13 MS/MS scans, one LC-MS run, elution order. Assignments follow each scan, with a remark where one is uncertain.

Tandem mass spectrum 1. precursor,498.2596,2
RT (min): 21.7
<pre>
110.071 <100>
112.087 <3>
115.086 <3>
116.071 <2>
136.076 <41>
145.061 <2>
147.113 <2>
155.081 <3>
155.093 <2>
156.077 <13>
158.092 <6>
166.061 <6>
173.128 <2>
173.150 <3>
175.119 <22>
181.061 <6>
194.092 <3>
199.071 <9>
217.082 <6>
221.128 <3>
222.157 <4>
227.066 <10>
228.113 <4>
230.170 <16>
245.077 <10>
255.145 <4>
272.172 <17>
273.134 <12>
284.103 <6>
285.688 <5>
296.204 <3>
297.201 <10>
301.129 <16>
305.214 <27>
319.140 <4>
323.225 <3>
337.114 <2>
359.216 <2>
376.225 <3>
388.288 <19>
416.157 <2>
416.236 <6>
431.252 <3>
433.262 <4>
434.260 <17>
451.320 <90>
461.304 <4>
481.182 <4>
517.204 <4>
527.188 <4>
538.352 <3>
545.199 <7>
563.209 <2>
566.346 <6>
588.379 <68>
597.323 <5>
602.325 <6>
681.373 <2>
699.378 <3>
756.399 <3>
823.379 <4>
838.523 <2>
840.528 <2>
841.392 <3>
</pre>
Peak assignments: -
Call: no reliable match
Precursor neutral mass: 994.505 Da

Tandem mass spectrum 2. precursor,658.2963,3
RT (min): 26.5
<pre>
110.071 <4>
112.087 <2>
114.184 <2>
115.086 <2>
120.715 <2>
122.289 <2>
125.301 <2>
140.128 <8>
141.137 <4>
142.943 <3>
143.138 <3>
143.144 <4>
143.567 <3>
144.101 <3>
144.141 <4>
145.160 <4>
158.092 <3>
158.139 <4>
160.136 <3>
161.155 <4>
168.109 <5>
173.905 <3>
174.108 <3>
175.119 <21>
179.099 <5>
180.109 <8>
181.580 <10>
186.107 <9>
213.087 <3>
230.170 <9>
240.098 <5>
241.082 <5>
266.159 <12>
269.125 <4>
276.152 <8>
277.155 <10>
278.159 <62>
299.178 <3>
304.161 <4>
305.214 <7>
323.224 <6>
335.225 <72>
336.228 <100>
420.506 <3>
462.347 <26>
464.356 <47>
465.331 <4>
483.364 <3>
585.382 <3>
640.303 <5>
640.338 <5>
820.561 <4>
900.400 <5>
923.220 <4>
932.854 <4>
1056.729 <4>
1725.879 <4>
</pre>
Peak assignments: -
Call: unknown
Precursor neutral mass: 1971.867 Da

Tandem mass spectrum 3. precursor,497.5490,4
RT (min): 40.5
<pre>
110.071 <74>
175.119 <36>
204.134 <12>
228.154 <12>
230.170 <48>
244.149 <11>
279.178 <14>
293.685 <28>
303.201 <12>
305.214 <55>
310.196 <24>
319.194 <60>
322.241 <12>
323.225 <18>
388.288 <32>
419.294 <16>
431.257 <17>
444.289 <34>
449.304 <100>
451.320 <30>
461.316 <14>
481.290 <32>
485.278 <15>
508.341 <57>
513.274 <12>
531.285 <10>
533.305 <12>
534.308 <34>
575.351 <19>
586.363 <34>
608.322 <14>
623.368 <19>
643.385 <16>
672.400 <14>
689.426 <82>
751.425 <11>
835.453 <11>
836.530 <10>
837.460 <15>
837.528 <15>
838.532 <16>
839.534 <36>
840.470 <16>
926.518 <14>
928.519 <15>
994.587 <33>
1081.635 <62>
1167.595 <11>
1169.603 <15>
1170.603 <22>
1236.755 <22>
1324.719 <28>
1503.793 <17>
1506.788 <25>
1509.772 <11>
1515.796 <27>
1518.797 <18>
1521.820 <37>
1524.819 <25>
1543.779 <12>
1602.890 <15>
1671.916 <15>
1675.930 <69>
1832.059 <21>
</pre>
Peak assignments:
mz,ion
305.214,intact tag
451.320,y1
461.316,b1
508.341,y2
623.368,y3
672.400,b3-NH3
689.426,b3
751.425,y4
1236.755,b5
Call: (+304.21)-RIDK(+304.21)DQDGK(+304.21) (fairly high, 90%)
Molecular formula: C67[13C]21H150N18[15N]6O26 | Theoretical neutral mass: 1986.1680 Da | Backbone bonds with an ion: 6 of 8 | Precursor neutral mass: 1986.167 Da

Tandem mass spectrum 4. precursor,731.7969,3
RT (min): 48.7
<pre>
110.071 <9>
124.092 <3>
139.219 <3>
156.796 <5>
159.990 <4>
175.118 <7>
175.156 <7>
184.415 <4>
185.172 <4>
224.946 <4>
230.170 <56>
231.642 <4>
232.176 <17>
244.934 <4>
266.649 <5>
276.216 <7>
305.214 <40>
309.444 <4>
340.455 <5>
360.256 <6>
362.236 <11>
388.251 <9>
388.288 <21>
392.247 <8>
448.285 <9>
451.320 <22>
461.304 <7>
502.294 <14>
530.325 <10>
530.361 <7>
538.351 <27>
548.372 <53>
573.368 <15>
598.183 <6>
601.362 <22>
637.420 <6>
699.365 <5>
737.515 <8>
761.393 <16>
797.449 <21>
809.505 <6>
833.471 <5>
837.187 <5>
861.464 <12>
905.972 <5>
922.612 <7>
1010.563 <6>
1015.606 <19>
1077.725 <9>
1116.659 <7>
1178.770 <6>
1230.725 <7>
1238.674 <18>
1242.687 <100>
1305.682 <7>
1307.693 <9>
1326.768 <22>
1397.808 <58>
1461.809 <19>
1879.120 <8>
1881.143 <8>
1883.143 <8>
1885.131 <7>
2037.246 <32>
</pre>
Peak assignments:
mz,ion
305.214,intact tag
451.320,y1
530.361,y2-H2O
548.372,y2
737.515,b1
1015.606,b3
1077.725,y4
1116.659,b4
1178.770,y5
Call: (+304.21)-K(+304.21)YDTPK(+304.21)PK(+304.21) (medium, 80%)
Precursor neutral mass: 2192.369 Da

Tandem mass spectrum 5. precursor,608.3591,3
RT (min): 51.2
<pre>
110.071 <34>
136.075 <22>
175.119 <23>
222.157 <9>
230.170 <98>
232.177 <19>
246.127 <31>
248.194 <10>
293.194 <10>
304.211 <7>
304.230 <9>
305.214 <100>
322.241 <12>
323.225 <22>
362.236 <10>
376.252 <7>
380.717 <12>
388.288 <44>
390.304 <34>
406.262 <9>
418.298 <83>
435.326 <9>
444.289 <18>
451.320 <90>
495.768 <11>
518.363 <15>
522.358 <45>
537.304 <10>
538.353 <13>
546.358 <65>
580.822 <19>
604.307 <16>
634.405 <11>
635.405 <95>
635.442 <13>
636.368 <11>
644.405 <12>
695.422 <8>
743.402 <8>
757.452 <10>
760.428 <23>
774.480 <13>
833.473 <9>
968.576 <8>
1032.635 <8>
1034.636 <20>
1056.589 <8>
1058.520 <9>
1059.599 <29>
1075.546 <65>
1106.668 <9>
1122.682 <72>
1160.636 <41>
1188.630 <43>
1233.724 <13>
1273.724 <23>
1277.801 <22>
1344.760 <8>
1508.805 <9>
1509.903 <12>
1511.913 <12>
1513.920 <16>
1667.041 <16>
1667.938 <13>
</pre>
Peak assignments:
mz,ion
305.214,intact tag
380.717,b4++
451.320,y1
522.358,y2
635.442,y3
743.402,b4-NH3
760.428,b4
1058.520,b8-NH3
1075.546,b8
1160.636,a9
1188.630,b9
Call: (+304.21)-RPSDGNSGLIAK(+304.21) (fairly high, 85%)
Molecular formula: C66[13C]14H137N19[15N]4O24 | Theoretical neutral mass: 1822.0558 Da | Backbone bonds with an ion: 5 of 11 | Precursor neutral mass: 1822.055 Da

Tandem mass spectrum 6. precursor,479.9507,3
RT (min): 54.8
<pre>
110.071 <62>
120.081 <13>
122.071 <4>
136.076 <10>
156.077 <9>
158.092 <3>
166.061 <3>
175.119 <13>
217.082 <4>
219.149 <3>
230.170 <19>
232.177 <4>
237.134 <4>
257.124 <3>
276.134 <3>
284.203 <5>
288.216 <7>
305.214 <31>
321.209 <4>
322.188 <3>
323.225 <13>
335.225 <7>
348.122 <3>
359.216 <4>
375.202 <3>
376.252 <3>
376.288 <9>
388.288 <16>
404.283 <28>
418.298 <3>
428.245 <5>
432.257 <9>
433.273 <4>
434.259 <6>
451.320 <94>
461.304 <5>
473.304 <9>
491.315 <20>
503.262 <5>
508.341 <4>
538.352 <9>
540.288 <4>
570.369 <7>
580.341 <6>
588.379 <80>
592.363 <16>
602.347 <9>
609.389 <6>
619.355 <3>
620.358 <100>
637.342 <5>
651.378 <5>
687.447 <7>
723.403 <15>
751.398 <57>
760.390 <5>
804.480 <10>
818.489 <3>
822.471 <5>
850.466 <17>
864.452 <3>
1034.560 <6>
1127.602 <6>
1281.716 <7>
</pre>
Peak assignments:
mz,ion
110.071,imm(H)
305.214,intact tag
376.252,b1
451.320,y1
570.369,y2-H2O
588.379,y2
687.447,y3
723.403,a4
751.398,b4
822.471,a5
850.466,b5
Call: (+304.21)-AM(+15.99)LDVHK(+304.21) (low, 50%)
Precursor neutral mass: 1436.830 Da

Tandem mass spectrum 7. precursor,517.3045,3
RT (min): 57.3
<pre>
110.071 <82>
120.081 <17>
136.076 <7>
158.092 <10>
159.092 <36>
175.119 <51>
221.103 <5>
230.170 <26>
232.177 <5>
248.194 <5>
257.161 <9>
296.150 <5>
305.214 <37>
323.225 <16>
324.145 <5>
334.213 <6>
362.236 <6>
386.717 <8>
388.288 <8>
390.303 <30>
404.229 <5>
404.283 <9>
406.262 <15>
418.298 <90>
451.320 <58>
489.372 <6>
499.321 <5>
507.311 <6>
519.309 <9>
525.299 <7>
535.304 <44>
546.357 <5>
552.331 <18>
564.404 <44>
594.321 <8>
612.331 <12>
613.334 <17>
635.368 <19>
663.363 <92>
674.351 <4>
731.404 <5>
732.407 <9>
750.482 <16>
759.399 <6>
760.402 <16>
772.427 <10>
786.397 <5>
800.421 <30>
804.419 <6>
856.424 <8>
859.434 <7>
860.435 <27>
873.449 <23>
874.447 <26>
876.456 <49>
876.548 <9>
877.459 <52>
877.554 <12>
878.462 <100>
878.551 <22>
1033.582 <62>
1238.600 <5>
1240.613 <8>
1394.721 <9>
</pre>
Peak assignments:
mz,ion
110.071,imm(H)
159.092,imm(W)
305.214,intact tag
406.262,b1
451.320,y1
507.311,a2
535.304,b2
564.404,y2
635.368,a3
663.363,b3
750.482,y3
772.427,a4
800.421,b4
Call: (+304.21)-TEQHWLK(+304.21) (fairly high, 90%)
Molecular formula: C59[13C]14H114N14[15N]4O18 | Theoretical neutral mass: 1548.8910 Da | Backbone bonds with an ion: 6 of 6 | Precursor neutral mass: 1548.892 Da

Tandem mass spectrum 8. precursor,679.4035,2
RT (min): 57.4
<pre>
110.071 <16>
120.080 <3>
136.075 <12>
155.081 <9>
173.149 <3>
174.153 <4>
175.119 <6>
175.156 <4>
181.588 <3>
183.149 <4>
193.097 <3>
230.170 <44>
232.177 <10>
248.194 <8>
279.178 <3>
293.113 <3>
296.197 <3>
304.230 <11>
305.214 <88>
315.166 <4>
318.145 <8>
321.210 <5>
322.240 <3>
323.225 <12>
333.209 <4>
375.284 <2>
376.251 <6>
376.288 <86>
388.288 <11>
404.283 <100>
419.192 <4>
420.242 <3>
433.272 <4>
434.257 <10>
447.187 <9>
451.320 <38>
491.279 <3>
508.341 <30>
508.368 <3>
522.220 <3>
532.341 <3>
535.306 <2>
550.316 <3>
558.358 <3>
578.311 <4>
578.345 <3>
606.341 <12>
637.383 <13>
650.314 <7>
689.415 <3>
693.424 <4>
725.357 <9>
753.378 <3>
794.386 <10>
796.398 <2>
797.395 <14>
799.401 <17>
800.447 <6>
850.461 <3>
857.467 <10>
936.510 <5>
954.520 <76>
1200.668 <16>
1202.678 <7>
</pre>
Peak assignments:
mz,ion
136.075,imm(Y)
155.081,int PG
293.113,int YE
305.214,intact tag
318.145,int PGY
376.288,a1
404.283,b1
447.187,int PGYE
451.320,y1
508.341,y2
558.358,b3
637.383,y3
800.447,y4
850.461,b5
857.467,y5
936.510,y6-H2O
954.520,y6
Call: (+304.21)-VPGYEGK(+304.21) (fairly high, 95%)
Molecular formula: C50[13C]14H102N10[15N]4O17 | Theoretical neutral mass: 1356.7898 Da | Backbone bonds with an ion: 6 of 6 | Precursor neutral mass: 1356.792 Da

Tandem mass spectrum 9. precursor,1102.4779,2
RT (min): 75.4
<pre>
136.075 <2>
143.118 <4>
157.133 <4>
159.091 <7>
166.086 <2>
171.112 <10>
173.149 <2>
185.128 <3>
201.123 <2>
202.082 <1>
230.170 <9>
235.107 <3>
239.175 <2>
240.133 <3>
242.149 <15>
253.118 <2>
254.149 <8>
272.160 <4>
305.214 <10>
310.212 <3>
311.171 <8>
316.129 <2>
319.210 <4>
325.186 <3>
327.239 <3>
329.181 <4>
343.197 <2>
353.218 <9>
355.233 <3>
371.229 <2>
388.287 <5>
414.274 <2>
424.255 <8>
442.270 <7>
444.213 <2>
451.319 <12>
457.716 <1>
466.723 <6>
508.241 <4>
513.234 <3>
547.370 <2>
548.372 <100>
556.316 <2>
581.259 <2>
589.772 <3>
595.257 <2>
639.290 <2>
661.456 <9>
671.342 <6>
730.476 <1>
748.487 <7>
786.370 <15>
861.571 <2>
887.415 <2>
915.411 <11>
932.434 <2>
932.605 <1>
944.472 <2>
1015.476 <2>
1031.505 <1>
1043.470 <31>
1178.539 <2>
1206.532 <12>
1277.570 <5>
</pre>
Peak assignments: -
Call: not identified
Precursor neutral mass: 2202.941 Da

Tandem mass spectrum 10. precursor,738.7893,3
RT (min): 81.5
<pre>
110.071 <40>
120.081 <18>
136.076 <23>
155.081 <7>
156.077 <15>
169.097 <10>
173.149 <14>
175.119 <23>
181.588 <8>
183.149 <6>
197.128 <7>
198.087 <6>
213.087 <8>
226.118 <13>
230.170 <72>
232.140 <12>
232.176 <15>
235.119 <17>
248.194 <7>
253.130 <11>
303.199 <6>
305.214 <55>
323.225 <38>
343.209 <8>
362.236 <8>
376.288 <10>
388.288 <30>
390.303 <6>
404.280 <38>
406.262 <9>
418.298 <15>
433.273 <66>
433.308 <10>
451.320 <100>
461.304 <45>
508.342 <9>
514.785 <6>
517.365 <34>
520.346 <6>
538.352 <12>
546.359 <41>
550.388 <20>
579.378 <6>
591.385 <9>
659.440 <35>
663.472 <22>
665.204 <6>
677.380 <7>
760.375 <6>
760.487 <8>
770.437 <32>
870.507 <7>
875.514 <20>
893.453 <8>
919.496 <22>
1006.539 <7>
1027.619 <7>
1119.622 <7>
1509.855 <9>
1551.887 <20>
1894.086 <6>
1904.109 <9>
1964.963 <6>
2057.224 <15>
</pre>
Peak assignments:
mz,ion
305.214,intact tag
433.273,b1
433.308,y1-H2O
451.320,y1
546.359,b2
550.388,y2
659.440,b3
663.472,y3
677.380,int DK(+304.21)E
760.487,b4
875.514,b5
1551.887,b8
Call: (+304.21)-QIITDK(+304.21)EDLVK(+304.21) (high, 98%)
Molecular formula: C81[13C]21H175N17[15N]6O29 | Theoretical neutral mass: 2213.3453 Da | Backbone bonds with an ion: 8 of 10 | Precursor neutral mass: 2213.346 Da

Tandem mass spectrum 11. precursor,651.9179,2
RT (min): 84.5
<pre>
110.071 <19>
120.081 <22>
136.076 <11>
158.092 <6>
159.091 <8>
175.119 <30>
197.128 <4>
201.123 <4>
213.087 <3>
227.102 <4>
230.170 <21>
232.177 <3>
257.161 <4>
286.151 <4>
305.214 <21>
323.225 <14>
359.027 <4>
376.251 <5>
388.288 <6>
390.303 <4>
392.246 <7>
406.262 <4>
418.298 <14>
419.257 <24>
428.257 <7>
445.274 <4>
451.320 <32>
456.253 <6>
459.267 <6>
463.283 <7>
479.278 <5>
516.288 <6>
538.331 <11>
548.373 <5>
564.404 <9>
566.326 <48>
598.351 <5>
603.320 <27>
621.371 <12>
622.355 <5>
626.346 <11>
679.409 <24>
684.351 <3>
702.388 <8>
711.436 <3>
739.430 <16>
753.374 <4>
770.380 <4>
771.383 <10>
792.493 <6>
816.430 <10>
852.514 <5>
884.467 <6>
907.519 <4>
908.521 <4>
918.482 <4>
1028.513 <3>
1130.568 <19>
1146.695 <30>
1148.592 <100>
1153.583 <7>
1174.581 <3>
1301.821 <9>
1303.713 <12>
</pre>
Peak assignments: -
Call: unknown
Precursor neutral mass: 1301.821 Da

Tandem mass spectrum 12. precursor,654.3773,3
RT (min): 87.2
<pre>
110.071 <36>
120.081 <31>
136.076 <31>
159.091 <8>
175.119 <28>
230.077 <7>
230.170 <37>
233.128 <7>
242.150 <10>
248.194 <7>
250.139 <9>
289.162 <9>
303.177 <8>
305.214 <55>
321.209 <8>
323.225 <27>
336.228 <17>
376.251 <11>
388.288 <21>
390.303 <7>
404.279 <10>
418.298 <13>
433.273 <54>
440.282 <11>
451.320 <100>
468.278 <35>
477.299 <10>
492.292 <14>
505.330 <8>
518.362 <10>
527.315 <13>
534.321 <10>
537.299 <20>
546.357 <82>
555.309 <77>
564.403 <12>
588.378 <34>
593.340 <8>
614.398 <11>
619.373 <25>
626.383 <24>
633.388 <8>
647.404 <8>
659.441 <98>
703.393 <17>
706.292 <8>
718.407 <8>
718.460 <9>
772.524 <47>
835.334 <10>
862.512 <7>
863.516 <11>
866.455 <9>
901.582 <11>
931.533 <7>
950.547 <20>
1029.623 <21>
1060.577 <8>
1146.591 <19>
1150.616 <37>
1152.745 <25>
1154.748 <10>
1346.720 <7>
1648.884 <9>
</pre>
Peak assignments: -
Call: none found
Precursor neutral mass: 1960.110 Da

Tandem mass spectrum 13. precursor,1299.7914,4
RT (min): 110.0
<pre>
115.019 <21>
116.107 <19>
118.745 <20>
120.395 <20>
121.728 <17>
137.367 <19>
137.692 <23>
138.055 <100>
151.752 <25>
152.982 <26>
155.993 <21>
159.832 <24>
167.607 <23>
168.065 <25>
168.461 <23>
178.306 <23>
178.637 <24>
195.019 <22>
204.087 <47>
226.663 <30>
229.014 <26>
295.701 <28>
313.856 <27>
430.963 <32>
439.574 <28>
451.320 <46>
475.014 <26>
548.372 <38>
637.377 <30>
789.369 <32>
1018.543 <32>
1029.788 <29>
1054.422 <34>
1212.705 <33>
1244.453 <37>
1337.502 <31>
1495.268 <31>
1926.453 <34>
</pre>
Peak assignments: -
Call: unidentified
Precursor neutral mass: 5195.136 Da

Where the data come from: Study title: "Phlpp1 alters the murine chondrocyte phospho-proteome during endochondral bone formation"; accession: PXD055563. Source organism: Mus musculus. The sample: material: chondrocytes; extract: total protein (unenriched); fraction: 08. The proteins were cleaved with trypsin. Mass spectrometer: Orbitrap Fusion Lumos.